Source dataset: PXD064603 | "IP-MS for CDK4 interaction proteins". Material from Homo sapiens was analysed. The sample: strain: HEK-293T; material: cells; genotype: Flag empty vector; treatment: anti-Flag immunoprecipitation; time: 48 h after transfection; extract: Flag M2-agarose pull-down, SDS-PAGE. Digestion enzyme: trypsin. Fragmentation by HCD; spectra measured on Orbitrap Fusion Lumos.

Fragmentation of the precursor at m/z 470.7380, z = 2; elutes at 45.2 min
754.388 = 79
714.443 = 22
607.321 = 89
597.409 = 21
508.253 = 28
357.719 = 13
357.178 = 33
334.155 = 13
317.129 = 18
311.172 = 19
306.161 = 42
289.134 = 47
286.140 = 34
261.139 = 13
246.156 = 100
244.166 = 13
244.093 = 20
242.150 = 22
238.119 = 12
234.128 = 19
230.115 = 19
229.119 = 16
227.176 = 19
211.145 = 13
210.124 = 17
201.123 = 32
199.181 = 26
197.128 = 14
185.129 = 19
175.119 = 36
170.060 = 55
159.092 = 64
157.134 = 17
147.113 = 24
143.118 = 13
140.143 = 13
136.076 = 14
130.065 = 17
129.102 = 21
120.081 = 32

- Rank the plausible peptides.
  WFVFDAR
Est. probability: 99%
Alternatives: -

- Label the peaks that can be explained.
  - y1+, 175.12
- y2+, 246.16
- y4+, 508.25
- y5+, 607.32
- y6+, 754.39
- b2+, 334.16
- a2+, 306.16
- imm. F, 120.08
- imm. W, 159.09